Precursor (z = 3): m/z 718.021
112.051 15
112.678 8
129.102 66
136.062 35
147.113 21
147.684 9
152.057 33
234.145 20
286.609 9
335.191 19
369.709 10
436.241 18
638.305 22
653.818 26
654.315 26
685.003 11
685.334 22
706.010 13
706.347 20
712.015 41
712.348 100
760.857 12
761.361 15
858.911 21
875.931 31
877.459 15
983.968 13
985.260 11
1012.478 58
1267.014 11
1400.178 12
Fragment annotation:
  147.113 y_1
  234.145 y_2
  335.191 y_3
  436.241 y_4
  877.459 y_9
  875.931 y_18²⁺
  983.968 y_20²⁺
  1012.478 y_21²⁺
  638.305 b_13²⁺
  760.857 b_16²⁺
  858.911 b_18²⁺
  129.102 y_1-H2O
  712.015 precursor-H2O³⁺
  712.348 precursor-NH3³⁺
  761.361 b_16²⁺ isotope
Match: KGSEASAASRQSDTSGPVTTSK
Certainty: 90%
Not ruled out: none found
Modified residues: none | Monoisotopic mass: 2151.0404 Da | Share of listed intensity explained: 63% | Cleavages seen: 9 of 21 | Species: Homo sapiens | Measured neutral mass: 2151.041 Da | Order not fixed by the main ion series: S3-E4, A5-D13, T14-G16, P17-V18

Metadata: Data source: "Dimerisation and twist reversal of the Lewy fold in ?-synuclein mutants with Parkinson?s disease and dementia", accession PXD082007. The sample analysed here came from Homo sapiens. Conditions of this sample: material: brain; extract: sarkosyl-insoluble fraction; method: label-free LC-MS/MS, Q Exactive Plus. Cleaved with trypsin. Ion dissociation was performed by HCD.